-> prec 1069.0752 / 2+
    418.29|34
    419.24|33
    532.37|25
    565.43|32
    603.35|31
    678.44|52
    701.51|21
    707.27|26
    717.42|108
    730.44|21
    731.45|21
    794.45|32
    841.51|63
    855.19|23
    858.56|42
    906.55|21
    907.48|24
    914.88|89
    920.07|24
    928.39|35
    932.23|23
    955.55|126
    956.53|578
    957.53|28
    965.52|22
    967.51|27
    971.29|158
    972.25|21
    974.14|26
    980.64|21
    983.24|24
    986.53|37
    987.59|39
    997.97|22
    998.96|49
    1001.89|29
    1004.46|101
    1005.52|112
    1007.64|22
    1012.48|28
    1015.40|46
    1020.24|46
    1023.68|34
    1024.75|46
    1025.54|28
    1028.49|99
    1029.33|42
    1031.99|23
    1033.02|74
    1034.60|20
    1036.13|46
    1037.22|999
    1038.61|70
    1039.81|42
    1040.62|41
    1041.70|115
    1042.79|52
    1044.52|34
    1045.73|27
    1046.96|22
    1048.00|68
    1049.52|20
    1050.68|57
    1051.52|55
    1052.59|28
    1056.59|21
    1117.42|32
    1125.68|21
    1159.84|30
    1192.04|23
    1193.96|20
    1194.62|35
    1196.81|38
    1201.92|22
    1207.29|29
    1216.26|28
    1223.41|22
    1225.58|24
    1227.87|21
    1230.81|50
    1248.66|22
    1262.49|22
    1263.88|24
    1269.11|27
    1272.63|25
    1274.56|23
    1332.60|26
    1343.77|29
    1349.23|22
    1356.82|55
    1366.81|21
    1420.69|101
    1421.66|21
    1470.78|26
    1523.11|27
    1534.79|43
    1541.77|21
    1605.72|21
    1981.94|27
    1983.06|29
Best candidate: [TMTpro]-NIANPTAMLLSASNM[Oxidation]LR, probability 90%
Mods: a TMTpro tag on the N-terminus and oxidation on M15 | Formula: C84[13C]7H158N24[15N]2O28S2 | Calculated mass: 2136.1356 Da | Error: +0.1 ppm | Intensity explained: 11% | Backbone bonds with an ion: 7 of 16 | Source protein: Isocitrate dehydrogenase [NAD] subunit beta, mitochondrial (IDH3B, O43837) | Position in protein: 318-334 | Neutral mass: 2136.136 Da | Residues whose order the peaks leave open: N1-I2, P5-A7, M8-L9, A12-R17
Fragment ions: y6 (707.27), y7 (794.45), y8 (907.48), y13 (1420.69), y14 (1534.79), y15 (1605.72), b2 (532.37), b3 (603.35), b4 (717.42), b7 (986.53), b9 (1230.81), b10 (1343.77), y3-NH3 (418.29), y13 iso1 (1421.66)

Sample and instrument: Biological source: Homo sapiens. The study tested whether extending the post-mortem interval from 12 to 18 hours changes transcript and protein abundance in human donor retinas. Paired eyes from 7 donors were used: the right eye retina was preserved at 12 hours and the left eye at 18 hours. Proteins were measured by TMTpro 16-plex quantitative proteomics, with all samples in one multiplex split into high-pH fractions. Conditions of this sample: material: retina (macular punch inferior to fovea); mixed in multiplex: post-mortem interval 12 h and 18 h, 7 donors; fraction: high pH fraction 32% acetonitrile. Enzyme used for proteolysis: trypsin. MS instrument: Orbitrap Eclipse | fragmentation: CID. Fragment m/z values are accurate only to about 0.5.